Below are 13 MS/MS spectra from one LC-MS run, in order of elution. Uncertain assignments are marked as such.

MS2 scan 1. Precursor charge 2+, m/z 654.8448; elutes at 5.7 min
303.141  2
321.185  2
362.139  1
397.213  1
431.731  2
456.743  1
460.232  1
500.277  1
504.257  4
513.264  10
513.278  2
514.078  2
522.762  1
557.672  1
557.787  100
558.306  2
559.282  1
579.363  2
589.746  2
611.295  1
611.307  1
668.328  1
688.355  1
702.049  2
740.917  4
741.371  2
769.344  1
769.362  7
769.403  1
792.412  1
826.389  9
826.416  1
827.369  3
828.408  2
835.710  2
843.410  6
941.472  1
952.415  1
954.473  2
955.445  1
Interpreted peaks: none made
Possible peptides: no reliable match

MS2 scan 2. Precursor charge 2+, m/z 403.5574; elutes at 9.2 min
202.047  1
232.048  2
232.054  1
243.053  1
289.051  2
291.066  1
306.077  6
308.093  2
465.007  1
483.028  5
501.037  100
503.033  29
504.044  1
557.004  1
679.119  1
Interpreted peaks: none made
Possible peptides: not identified

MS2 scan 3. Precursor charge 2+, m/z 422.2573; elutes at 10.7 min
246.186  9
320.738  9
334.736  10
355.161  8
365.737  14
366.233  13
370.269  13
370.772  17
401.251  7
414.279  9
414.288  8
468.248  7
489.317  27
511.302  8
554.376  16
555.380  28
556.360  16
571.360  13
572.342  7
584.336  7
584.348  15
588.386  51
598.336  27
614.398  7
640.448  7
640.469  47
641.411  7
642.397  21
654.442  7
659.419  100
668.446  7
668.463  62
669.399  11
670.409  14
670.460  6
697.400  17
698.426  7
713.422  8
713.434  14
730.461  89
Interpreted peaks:
y2+ +VK	246.186
y4+ +RS	489.317
y5+ +V	588.386
y6+ +A	659.419
y7+ +A	730.461
y7++	365.737
b5+	511.302
b6+ +S	598.336
b7+ +V	697.400
y5-NH3+	571.360
y6-H2O+	641.411
y6-NH3+	642.397
y7-NH3+	713.434
Possible peptides: {"[Acetyl]-AAAVRSVK": 0.99}
Modified residues: acetylation on the N-terminus | Precursor mass error: +3.1 ppm | Organism: Mus musculus

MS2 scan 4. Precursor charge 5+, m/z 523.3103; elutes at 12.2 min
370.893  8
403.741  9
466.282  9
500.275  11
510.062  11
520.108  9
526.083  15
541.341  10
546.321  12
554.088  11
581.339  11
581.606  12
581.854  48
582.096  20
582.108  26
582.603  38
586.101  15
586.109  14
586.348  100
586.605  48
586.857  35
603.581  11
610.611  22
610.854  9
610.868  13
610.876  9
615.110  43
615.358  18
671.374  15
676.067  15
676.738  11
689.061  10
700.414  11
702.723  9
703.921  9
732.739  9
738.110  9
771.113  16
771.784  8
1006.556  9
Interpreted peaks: none made
Possible peptides: {"GVDPKFLRNMRFAKKHNKKGLK": 0.40}

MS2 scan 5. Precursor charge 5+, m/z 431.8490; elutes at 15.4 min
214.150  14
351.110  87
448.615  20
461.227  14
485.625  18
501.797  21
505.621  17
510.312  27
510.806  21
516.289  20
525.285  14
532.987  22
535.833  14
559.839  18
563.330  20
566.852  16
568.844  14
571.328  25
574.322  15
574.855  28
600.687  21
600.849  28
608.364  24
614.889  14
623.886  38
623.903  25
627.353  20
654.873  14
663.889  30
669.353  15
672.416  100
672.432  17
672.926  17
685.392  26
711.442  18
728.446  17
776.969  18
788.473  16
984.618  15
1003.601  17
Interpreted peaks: none made
Possible peptides: not identified

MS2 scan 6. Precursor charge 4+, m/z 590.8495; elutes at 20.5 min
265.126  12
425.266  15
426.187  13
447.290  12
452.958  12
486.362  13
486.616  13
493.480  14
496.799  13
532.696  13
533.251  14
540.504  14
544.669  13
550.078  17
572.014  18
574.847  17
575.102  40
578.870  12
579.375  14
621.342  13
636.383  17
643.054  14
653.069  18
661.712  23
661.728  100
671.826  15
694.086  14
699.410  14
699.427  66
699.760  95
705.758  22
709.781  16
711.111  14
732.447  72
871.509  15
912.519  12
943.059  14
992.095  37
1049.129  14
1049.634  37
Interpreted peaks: none made
Possible peptides: unidentified

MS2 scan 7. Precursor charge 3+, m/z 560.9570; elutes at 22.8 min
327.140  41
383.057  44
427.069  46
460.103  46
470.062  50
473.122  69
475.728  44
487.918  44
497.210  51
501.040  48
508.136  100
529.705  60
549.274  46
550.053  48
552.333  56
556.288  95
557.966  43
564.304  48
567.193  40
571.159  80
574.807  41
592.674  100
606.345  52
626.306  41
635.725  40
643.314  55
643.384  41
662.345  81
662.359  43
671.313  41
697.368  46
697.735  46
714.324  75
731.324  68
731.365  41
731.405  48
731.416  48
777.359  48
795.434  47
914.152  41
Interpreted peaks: none made
Possible peptides: unassigned

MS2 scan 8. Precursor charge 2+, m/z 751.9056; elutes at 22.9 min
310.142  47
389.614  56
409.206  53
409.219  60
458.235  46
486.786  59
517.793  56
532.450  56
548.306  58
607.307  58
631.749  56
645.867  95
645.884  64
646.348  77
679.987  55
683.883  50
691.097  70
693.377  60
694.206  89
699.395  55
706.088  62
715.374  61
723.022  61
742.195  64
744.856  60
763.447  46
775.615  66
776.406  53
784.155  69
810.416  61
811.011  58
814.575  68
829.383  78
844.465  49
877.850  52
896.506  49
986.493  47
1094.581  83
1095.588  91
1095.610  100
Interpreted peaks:
y9+	896.506
y11+ +PT	1094.581
y13++ +PV	645.867
b3+ +PDP	310.142
b4+ +V	409.206
b6+ +PT	607.307
y11+ isotope	1095.588
Possible peptides: {"PDPVPTPGPASAQLR": 0.70}

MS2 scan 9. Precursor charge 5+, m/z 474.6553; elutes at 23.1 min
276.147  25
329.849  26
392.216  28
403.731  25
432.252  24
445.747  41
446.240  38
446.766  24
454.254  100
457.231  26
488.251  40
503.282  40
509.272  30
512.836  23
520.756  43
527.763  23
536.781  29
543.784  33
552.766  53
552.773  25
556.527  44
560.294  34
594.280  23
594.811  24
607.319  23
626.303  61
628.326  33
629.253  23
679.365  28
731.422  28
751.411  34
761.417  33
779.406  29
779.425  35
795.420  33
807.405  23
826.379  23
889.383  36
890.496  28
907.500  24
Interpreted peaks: none made
Possible peptides: no confident match

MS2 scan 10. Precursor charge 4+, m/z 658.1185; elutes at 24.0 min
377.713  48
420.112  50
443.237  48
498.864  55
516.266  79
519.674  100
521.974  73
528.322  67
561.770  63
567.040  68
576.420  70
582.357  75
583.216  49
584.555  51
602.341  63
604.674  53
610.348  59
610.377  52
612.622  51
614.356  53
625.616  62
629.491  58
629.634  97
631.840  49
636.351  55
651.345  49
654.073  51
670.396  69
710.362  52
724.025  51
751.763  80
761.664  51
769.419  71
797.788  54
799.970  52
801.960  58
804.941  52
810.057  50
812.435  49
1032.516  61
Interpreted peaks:
y9++	516.266
y12++ +FLQ	710.362
b7++	377.713
b14++	799.970
b12-H2O++	670.396
Possible peptides: {"SRVSNLPTVKKFLQPGSQRKPFD": 0.25}

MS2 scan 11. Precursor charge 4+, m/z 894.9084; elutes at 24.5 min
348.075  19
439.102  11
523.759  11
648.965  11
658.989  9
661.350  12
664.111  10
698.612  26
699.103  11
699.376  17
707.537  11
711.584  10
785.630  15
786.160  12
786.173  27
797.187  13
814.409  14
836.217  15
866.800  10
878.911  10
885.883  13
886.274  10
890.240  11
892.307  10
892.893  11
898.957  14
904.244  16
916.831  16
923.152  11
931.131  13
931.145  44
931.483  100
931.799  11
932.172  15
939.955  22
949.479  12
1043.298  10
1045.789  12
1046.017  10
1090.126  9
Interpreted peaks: none made
Possible peptides: no confident match

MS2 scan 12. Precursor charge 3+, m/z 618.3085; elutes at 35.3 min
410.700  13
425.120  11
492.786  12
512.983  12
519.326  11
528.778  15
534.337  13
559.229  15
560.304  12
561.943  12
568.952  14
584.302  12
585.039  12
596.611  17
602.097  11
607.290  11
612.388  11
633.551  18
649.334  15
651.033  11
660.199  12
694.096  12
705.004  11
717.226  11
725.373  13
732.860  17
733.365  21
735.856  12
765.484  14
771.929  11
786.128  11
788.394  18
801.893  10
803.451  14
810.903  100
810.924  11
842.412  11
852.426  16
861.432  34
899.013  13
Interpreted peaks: none made
Possible peptides: unidentified

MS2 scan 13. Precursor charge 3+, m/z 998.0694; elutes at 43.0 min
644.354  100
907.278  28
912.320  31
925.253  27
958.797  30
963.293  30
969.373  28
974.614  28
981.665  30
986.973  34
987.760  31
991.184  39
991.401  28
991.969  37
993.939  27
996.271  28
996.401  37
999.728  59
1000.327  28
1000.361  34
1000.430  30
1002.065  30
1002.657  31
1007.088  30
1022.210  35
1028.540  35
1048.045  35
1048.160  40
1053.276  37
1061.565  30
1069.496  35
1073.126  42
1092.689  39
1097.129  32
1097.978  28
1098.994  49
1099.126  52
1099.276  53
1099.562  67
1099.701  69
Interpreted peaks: none made
Possible peptides: unidentified

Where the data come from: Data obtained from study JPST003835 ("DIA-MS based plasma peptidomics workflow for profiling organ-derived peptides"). Sampled organism(s): Mus musculus. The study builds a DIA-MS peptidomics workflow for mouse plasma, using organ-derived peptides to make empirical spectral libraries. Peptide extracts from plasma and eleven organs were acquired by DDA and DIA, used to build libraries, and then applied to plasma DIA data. Sample details: material: liver; extract: endogenous peptide extract. No protease step here; the peptides were measured undigested. Instrument for these spectra: timsTOF HT.